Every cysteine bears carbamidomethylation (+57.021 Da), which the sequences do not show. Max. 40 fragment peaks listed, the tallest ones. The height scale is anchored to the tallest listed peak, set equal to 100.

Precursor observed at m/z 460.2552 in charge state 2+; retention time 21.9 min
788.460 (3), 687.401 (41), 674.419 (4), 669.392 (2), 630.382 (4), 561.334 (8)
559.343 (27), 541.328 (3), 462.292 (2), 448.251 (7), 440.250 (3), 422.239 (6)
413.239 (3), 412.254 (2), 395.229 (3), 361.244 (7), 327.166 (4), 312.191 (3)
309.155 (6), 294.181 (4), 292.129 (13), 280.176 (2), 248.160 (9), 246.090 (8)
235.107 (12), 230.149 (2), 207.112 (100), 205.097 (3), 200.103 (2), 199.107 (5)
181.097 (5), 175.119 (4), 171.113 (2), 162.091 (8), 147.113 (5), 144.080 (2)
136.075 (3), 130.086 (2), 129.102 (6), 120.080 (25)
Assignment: MNIIATTR (probable)
PTMs: none; Molecular formula: C38H70N12O12S; Monoisotopic mass: 918.4957 Da; Precursor mass error: +0.2 ppm; Cleavages seen: 5 of 7; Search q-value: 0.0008; Neutral mass: 918.496 Da; Order not shown by the fragments: A5-T7
Ion assignments:
y_1 175.119
y_4 448.251
y_5 561.334
y_6 674.419
y_7 788.460
b_2 246.090

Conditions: Enzyme: trypsin. How were the spectra acquired? On Orbitrap Exploris 480, using HCD.